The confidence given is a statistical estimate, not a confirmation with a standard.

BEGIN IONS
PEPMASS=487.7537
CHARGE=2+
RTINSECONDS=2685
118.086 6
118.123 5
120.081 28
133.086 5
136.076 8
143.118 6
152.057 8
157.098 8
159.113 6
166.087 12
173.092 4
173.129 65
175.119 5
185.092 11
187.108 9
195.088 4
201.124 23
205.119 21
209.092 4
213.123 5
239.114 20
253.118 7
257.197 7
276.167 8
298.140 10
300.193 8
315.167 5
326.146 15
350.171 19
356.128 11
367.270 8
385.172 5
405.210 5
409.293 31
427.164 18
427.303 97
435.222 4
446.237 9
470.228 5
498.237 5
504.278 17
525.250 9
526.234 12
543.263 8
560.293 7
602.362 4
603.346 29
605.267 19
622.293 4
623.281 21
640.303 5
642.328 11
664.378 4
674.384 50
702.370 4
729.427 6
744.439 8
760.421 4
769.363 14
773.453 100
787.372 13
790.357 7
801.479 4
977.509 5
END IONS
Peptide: QPM(ox)AVVQSV [strong]
Mods: oxidation on M3 | Cleavages seen: 4 of 8 | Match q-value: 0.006 | From protein: Protein PML (PML, P29590) | Location: 438-446 | Observed mass: 973.493 Da
Peak assignments: y2 (205.119); b4-NH3 (427.164); b5-NH3 (526.234); b6 (642.328); b3-NH3 (356.128); y2-H2O (187.108); b5-H2O (525.250); b5 (543.263); y1 (118.086); y3-H2O (315.167); b2-NH3 (209.092)

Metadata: Species sampled: Homo sapiens. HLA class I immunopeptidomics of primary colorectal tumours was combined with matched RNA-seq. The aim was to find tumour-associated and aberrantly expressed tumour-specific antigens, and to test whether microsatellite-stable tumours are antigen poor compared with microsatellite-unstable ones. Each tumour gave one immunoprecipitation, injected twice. Frozen tumour tissue was homogenised and lysed in CHAPS. MHC I complexes were immunoprecipitated with W6/32, eluted with acid and peptides desalted on C18 stage tips. Runs used a nanoLC Aurora 25 cm C18 column with a 106 min gradient on an Orbitrap Ascend in DDA mode. Sample conditions: material: primary tumor tissue (colon); clinical group: colorectal adenocarcinoma; extract: HLA class I peptides (W6/32 immunoprecipitation). The peptides were not produced by a protease digestion step. Analysis was carried out on Orbitrap Ascend.